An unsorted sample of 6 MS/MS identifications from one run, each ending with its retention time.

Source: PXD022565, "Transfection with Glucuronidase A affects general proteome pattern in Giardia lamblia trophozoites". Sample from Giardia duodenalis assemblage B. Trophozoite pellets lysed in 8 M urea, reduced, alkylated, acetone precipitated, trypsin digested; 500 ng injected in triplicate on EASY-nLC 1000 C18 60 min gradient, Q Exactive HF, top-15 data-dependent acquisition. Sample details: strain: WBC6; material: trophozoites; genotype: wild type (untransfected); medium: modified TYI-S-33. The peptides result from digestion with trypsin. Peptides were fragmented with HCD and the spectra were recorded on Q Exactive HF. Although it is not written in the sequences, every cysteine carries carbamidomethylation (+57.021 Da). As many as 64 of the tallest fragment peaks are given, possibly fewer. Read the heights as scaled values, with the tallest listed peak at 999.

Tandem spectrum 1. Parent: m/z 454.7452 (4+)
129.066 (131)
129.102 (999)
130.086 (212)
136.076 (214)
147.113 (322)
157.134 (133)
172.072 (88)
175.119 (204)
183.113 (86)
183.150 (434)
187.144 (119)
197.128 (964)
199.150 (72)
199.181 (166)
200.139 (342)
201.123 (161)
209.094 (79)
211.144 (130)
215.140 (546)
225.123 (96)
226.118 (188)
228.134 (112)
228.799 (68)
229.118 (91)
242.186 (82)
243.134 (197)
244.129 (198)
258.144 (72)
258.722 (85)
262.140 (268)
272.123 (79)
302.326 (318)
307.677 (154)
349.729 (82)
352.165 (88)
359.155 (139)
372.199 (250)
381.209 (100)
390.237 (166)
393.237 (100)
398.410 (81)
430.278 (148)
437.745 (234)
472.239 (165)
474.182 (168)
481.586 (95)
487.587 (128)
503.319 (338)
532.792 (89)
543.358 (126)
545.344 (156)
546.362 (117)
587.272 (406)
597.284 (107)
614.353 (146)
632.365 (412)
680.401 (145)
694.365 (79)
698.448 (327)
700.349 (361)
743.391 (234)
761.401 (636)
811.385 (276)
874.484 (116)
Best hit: ELLDKDDIIEELKDK
Conf.: near certain
Labelled peaks: 147.113 (y1 +K) | 262.140 (y2 +D) | 390.237 (y3 +K) | 503.319 (y4 +L) | 632.365 (y5 +E) | 761.401 (y6 +E) | 381.209 (y6++) | 874.484 (y7 +I) | 437.745 (y7++) | 487.587 (y12+++) | 243.134 (b2 +EL) | 129.102 (y1-H2O) | 130.086 (y1-NH3) | 244.129 (y2-H2O) | 614.353 (y5-H2O) | 307.677 (y5-H2O++) | 743.391 (y6-H2O) | 372.199 (y6-H2O++) | 225.123 (b2-H2O) | 811.385 (b7-H2O) | 215.140 (a2) | 359.155 (internal-DKD) | 472.239 (internal-LDKD) | 474.182 (internal-DKDD)
Recorded at 40.8 min

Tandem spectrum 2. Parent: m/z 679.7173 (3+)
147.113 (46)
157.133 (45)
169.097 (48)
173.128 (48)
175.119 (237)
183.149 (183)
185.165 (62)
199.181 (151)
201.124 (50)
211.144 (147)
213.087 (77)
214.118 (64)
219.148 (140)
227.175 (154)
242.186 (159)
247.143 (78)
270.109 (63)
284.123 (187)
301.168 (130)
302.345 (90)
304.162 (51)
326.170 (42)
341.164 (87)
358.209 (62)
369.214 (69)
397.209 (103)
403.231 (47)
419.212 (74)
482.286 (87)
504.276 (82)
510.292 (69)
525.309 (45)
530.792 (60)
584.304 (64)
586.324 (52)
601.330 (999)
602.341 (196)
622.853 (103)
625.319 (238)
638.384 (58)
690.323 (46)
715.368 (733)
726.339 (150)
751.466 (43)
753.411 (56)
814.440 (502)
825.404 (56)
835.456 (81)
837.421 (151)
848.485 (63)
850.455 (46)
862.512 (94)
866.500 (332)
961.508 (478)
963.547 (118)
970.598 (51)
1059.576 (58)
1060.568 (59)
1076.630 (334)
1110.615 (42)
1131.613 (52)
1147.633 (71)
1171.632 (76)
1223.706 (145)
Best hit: LKPDAILDPLFVNPTVER
Conf.: near certain
Labelled peaks: 175.119 (y1 +R) | 304.162 (y2 +E) | 403.231 (y3 +V) | 504.276 (y4 +T) | 601.330 (y5 +P) | 301.168 (y5++) | 715.368 (y6 +N) | 814.440 (y7 +V) | 961.508 (y8 +F) | 1171.632 (y10 +PL) | 586.324 (y10++) | 242.186 (b2 +LK) | 525.309 (b5 +PDA) | 638.384 (b6 +I) | 751.466 (b7 +L) | 866.500 (b8 +D) | 963.547 (b9 +P) | 482.286 (b9++) | 1076.630 (b10 +L) | 1223.706 (b11 +F) | 584.304 (y5-NH3) | 848.485 (b8-H2O) | 173.128 (internal-TV-CO) | 183.149 (internal-PL-CO) | 199.181 (internal-IL-CO) | 201.124 (internal-TV) | 211.144 (internal-PL) | 213.087 (internal-PD) | 214.118 (internal-VN) | 219.148 (internal-FV-CO) | 227.175 (internal-IL) | 247.143 (internal-FV) | 284.123 (internal-PDA) | 326.170 (internal-LDP) | 358.209 (internal-PLF) | 397.209 (internal-PDAI) | 510.292 (internal-PDAIL) | 625.319 (internal-PDAILD)
Recorded at 50.4 min

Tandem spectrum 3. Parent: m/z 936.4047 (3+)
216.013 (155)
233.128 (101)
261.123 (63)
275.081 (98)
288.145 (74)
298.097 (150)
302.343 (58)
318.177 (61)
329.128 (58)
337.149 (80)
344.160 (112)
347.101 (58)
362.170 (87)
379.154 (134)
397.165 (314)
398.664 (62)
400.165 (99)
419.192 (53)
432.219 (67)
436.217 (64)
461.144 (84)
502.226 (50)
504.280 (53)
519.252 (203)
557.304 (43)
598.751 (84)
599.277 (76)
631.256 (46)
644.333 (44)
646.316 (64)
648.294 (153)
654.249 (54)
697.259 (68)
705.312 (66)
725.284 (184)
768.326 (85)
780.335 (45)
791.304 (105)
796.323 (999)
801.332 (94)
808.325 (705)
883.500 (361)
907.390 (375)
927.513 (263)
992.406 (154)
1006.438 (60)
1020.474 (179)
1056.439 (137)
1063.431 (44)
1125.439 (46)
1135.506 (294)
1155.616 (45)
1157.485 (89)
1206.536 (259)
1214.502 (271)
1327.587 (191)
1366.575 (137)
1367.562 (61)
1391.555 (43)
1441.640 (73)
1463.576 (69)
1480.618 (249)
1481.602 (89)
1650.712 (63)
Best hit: HCVPCAAPYTGINCADLVCESNGNK
Conf.: near certain
Labelled peaks: 318.177 (y3 +GNK) | 432.219 (y4 +N) | 519.252 (y5 +S) | 648.294 (y6 +E) | 808.325 (y7 +C) | 907.390 (y8 +V) | 1020.474 (y9 +L) | 1135.506 (y10 +D) | 1206.536 (y11 +A) | 1366.575 (y12 +C) | 1480.618 (y13 +N) | 1650.712 (y15 +GI) | 1006.438 (y18++ +PYT) | 298.097 (b2 +HC) | 397.165 (b3 +V) | 654.249 (b5 +PC) | 725.284 (b6 +A) | 796.323 (b7 +A) | 398.664 (b7++) | 1056.439 (b9 +PY) | 1157.485 (b10 +T) | 1214.502 (b11 +G) | 1327.587 (b12 +I) | 1441.640 (b13 +N) | 801.332 (b14++ +C) | 502.226 (y5-NH3) | 791.304 (y7-NH3) | 1463.576 (y13-NH3) | 379.154 (b3-H2O) | 598.751 (b11-H2O++) | 768.326 (a7) | 233.128 (internal-PY-CO) | 261.123 (internal-PY) | 275.081 (internal-NC) | 329.128 (internal-PCA) | 344.160 (internal-PYT-H2O) | 347.101 (internal-CAD) | 362.170 (internal-PYT) | 400.165 (internal-PCAA) | 419.192 (internal-PYTG) | 461.144 (internal-NCAD) | 646.316 (internal-PYTGIN)
Recorded at 35.3 min

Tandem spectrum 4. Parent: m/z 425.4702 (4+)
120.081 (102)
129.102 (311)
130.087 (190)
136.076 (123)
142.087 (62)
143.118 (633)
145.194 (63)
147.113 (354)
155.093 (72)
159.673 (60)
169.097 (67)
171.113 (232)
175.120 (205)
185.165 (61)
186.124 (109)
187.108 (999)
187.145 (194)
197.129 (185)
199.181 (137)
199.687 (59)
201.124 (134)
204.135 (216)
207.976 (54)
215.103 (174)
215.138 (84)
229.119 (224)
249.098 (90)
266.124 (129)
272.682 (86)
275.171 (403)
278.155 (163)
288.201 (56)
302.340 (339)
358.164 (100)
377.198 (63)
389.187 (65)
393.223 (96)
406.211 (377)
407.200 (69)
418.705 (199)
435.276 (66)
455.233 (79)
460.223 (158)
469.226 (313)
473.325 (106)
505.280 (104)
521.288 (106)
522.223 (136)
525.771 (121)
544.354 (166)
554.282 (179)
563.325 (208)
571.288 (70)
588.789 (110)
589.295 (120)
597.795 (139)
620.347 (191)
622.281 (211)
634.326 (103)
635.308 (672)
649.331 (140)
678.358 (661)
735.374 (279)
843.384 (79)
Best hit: HQALRDDTLGSVMAGK
Conf.: near certain
Labelled peaks: 147.113 (y1 +K) | 204.135 (y2 +G) | 275.171 (y3 +A) | 406.211 (y4 +M) | 505.280 (y5 +V) | 649.331 (y7 +GS) | 266.124 (b2 +HQ) | 418.705 (b7++) | 469.226 (b8++ +T) | 525.771 (b9++ +L) | 554.282 (b10++ +G) | 597.795 (b11++ +S) | 129.102 (y1-H2O) | 130.087 (y1-NH3) | 186.124 (y2-H2O) | 187.108 (y2-NH3) | 389.187 (y4-NH3) | 249.098 (b2-NH3) | 460.223 (b8-H2O++) | 588.789 (b11-H2O++) | 589.295 (b11-H2O++ isotope)
Recorded at 27.4 min

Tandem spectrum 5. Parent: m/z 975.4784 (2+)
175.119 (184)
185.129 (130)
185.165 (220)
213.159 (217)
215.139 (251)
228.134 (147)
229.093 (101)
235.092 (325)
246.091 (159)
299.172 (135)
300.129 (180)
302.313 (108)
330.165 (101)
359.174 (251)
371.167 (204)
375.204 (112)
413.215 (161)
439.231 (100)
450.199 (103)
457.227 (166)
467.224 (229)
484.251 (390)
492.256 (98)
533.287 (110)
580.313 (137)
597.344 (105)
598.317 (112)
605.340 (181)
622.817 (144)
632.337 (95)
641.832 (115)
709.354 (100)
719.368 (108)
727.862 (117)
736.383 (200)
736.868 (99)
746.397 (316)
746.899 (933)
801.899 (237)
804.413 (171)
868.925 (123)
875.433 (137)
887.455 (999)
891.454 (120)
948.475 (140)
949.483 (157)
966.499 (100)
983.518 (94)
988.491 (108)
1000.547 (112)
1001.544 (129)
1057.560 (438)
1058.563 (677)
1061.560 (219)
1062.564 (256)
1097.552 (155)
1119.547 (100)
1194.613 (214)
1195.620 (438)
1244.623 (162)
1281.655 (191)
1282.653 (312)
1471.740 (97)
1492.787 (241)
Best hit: IANNAIEKENFLNMLTD
Conf.: very likely
Labelled peaks: 235.092 (y2 +TD) | 185.129 (b2 +IA) | 299.172 (b3 +N) | 413.215 (b4 +N) | 484.251 (b5 +A) | 597.344 (b6 +I) | 983.518 (b9 +EKE) | 492.256 (b9++) | 1097.552 (b10 +N) | 1244.623 (b11 +F) | 622.817 (b11++) | 1471.740 (b13 +LN) | 736.383 (b13++) | 801.899 (b14++ +M) | 330.165 (y3-H2O) | 467.224 (b5-NH3) | 580.313 (b6-NH3) | 709.354 (b7-NH3) | 727.862 (b13-NH3++) | 300.129 (internal-ANN) | 359.174 (internal-LNM) | 371.167 (internal-ANNA) | 375.204 (internal-NFL)
Recorded at 49.8 min

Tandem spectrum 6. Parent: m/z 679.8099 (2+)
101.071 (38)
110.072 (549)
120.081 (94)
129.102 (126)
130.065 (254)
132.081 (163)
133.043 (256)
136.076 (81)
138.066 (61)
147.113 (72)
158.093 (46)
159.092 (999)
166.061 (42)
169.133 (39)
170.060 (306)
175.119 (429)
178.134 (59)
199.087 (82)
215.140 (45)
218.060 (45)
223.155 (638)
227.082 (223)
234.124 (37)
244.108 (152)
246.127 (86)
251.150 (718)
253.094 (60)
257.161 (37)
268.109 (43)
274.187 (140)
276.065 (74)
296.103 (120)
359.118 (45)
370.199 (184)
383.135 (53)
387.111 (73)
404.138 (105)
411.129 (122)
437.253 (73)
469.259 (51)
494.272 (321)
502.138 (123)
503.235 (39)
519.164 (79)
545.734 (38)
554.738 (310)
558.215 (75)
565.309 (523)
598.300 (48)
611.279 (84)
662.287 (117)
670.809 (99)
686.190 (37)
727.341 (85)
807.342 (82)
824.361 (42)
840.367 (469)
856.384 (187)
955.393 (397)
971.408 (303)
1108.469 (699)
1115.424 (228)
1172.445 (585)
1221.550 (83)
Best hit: HLHDEEEFFR
Conf.: near certain
Labelled peaks: 175.119 (y1 +R) | 469.259 (y3 +FF) | 598.300 (y4 +E) | 727.341 (y5 +E) | 856.384 (y6 +E) | 971.408 (y7 +D) | 1108.469 (y8 +H) | 554.738 (y8++) | 1221.550 (y9 +L) | 611.279 (y9++) | 251.150 (b2 +HL) | 503.235 (b4 +HD) | 158.093 (y1-NH3) | 545.734 (y8-H2O++) | 370.199 (b3-H2O) | 223.155 (a2) | 670.809 (prec-H2O++) | 110.072 (immonium H) | 120.081 (immonium F)
Apparently also in the isolation window: WGCDCDAGYVR (2+, m/z 679.77): 244.108 (b2) | 274.187 (y2) | 404.138 (b3) | 437.253 (y3) | 494.272 (y4) | 519.164 (b4) | 565.309 (y5) | 840.367 (y7) | 955.393 (y8) | 1115.424 (y9) | 1172.445 (y10)
Recorded at 25.4 min